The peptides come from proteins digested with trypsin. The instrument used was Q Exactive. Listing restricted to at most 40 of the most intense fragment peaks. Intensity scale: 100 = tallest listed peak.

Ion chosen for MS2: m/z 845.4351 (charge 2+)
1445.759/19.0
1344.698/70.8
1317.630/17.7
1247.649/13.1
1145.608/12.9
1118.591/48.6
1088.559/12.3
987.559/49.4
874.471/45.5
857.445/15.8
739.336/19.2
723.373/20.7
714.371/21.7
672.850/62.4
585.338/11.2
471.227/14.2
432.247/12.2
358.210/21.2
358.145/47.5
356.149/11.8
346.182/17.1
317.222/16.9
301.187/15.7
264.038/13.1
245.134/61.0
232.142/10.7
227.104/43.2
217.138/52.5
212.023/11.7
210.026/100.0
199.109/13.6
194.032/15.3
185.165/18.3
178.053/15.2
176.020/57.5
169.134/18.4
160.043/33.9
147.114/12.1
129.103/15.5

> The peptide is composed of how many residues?
Number of residues: 15.

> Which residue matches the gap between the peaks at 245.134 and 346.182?
The spacing comes out at 101.048. That corresponds to threonine (T), residue mass 101.048.

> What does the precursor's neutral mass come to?
Subtract 1.00728 from the m/z and multiply the result by 2: 1688.856 Da.

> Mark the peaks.
y1 +K 147.11; y3 +GI 317.22; y4 +D 432.25; y8 874.47; y9 +I 987.56; y10 +M 1118.59; y11 +E 1247.65; y12 +P 1344.70; y12++ 672.85; y13 +T 1445.76; y13++ 723.37; b2 +LM 245.13; b3 +T 346.18; y1-H2O 129.10; y8-NH3 857.45; y13-H2O++ 714.37; a2 217.14; internal-TP 199.11; internal-PE 227.10; internal-PEM 358.15

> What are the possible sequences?
LMTPEMIQSNIDGIK, 0.99

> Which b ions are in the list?
b2 and b3.

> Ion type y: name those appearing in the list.
y1, y3, y4, y8, y9, y10, y11, y12 and y13.

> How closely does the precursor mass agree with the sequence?
That is an error of +4.7 ppm, since the calculated m/z is 845.4311.

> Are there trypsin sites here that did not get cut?
Zero missed sites.